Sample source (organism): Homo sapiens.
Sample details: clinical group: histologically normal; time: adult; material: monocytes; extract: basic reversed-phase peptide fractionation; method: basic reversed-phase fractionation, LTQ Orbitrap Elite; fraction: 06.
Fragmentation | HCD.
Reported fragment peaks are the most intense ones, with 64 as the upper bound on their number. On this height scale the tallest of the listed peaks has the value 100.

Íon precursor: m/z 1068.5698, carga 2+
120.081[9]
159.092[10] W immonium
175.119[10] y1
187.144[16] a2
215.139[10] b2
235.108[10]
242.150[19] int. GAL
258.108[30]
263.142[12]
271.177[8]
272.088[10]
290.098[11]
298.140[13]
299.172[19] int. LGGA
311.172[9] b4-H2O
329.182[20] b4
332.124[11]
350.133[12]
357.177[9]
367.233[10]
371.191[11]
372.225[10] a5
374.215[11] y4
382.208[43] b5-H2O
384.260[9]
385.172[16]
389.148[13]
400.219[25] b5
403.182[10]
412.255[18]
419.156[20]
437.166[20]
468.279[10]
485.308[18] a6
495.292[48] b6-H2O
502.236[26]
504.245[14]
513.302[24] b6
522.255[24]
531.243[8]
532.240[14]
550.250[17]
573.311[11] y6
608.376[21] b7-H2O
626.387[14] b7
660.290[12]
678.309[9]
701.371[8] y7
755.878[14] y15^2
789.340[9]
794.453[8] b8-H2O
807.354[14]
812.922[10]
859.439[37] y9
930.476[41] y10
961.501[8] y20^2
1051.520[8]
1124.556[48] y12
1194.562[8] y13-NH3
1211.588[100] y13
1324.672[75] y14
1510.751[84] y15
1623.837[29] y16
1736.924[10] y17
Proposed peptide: TLGGALLWLSGHAGTQAQGAAR
Confidence in the match: 99%
Alternative assignments: -
Chemical formula: C93H150N30O28; Calculated mass: 2135.1236 Da; Precursor mass error: +0.7 ppm; Explained intensity: 65%; Cleavages seen: 14 of 21; Taxon: Homo sapiens; Measured neutral mass: 2135.125 Da